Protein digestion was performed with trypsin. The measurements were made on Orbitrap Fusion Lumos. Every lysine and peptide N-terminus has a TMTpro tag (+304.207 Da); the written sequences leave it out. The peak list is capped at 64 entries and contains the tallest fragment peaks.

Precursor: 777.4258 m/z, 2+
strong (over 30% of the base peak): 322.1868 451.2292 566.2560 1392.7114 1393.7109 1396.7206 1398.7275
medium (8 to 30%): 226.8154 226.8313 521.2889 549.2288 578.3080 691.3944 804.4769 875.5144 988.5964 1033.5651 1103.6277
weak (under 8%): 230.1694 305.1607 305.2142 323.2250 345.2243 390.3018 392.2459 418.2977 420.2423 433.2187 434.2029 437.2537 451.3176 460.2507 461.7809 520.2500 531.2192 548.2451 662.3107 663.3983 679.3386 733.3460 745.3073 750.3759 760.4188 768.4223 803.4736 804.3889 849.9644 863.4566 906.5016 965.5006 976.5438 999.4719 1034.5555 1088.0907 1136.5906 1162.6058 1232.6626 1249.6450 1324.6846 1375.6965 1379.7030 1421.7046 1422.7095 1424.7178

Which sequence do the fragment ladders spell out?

The precursor is at m/z 777.4258, its charge is 2+, and its neutral mass is 1552.837 Da.

Stepping through the y ions from the C-terminus, beginning from water plus a proton (19.018):
y2 322.1868: +303.1690 = tentatively F + R, order unknown
y3 451.2292: +129.0424 = E
y4 566.2560: +115.0268 = tentatively D
y5 679.3386: +113.0826 = L/I
y6 750.3759: +71.0373 = A
y7 863.4566: +113.0807 = L/I
y8 976.5438: +113.0872 = L/I
y9 1033.5651: +57.0213 = G
y10 1162.6058: +129.0407 = E
Subtracting the last y ion from MH+: 391.24 = S with the terminal +304.21

b fragments, read from the N-terminus, starting with one proton (1.007):
b1 392.2459: +391.2386 = S with the terminal +304.21
b2 521.2889: +129.0430 = E
b3 578.3080: +57.0191 = G
b4 691.3944: +113.0864 = L/I
b5 804.4769: +113.0825 = L/I
b6 875.5144: +71.0375 = A
b7 988.5964: +113.0820 = L/I
b8 1103.6277: +115.0313 = tentatively D
b9 1232.6626: +129.0349 = E
Between the last b ion and the whole peptide (MH+ - H2O): 303.17 = tentatively F + R, order unknown

So far the sequence reads SEGLLAL[gap 115.0313]E[gap 303.1690], with masses in place of the unread parts. I and L are not distinguished.

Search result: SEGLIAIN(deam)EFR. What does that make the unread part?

115.0313 = N(deam) (calculated 115.027)
303.1690 = FR (calculated 303.170)
The peptide's calculated mass is 1552.842 Da.

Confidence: very high, 99%
Peak labels:
mz,ion
322.1868,y2 +FR
451.2292,y3 +E
566.2560,y4 +N(deam)
679.3386,y5 +I
750.3759,y6 +A
863.4566,y7 +I
976.5438,y8 +L
1033.5651,y9 +G
1162.6058,y10 +E
392.2459,b1 +S
521.2889,b2 +E
578.3080,b3 +G
691.3944,b4 +L
804.4769,b5 +I
875.5144,b6 +A
988.5964,b7 +I
1103.6277,b8 +N(deam)
1232.6626,b9 +E
305.1607,y2-NH3
433.2187,y3-H2O
434.2029,y3-NH3
548.2451,y4-H2O
549.2288,y4-NH3
662.3107,y5-NH3
733.3460,y6-NH3
663.3983,a4
768.4223,prec-H2O++
305.2142,whole tag